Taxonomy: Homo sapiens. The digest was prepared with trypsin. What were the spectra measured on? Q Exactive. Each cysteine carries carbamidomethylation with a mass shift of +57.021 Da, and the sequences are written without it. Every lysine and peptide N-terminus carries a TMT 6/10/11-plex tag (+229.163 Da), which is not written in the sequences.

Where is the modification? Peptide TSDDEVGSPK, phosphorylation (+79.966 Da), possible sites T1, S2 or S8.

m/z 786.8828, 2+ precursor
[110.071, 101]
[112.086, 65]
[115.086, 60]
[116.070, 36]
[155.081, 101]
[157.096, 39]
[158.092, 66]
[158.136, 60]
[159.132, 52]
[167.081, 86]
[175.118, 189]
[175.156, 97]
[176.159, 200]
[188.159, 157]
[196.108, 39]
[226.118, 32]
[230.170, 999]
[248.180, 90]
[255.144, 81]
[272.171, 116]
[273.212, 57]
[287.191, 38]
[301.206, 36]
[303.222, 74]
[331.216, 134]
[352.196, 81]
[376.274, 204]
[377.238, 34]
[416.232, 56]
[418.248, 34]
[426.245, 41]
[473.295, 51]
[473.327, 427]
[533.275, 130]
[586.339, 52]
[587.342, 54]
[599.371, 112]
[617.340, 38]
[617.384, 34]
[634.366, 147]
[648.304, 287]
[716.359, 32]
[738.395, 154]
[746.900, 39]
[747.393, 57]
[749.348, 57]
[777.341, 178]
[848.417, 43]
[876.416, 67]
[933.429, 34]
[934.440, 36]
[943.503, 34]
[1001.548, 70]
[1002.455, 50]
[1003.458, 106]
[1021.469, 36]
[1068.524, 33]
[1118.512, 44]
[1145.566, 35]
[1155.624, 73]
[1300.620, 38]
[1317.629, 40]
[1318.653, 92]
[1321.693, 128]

The answer is S8, corresponding to TSDDEVGS(+79.97)PK. S8, not S2, is consistent with b3 at 533.275, b4 at 648.304 and b5 at 777.341. When tested against b1 at 331.216, b4 at 648.304 and b5 at 777.341, the placement at S8 holds and the placement at T1 does not.

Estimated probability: 0.99
Peak annotations: 230.17: intact tag, 473.33: y2, 648.30: b4, 376.27: y1, 777.34: b5, 331.22: b1, 533.28: b3, 599.37: y4-H3PO4, 303.22: a1, 876.42: b6, 749.35: a5, 1002.46: b8-H3PO4, 848.42: a6, 934.44: b7 isotope, 418.25: b2, 933.43: b7